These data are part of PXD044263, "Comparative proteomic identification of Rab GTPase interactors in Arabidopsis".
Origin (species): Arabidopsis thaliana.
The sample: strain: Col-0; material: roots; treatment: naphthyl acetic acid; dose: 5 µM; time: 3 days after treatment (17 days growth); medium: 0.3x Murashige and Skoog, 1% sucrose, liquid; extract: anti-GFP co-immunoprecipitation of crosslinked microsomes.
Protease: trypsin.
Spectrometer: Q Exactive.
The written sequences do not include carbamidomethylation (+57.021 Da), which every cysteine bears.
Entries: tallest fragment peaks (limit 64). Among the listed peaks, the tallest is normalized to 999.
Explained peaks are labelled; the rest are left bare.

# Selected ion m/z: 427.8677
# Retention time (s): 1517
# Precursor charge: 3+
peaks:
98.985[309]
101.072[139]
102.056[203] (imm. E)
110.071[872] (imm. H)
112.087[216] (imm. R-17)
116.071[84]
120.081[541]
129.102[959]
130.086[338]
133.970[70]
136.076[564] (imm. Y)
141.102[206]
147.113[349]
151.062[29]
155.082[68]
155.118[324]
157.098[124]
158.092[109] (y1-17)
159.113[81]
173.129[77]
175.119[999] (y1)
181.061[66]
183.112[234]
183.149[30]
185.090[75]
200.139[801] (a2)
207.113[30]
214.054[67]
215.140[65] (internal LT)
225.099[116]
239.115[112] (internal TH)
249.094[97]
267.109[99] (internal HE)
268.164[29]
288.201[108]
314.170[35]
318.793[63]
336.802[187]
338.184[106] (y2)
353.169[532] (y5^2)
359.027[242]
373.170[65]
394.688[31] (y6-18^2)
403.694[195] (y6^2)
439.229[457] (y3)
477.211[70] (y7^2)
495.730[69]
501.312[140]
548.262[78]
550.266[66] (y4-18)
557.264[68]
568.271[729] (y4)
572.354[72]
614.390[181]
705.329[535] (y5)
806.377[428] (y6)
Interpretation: NLTM(ox)THETYR (99%)
Molecular formula: C53H84N16O19S; Calculated monoisotopic mass: 1280.5819 Da; Explained intensity: 56%; Backbone bonds with an ion: 7 of 9; Order not shown by the fragments: N1-T3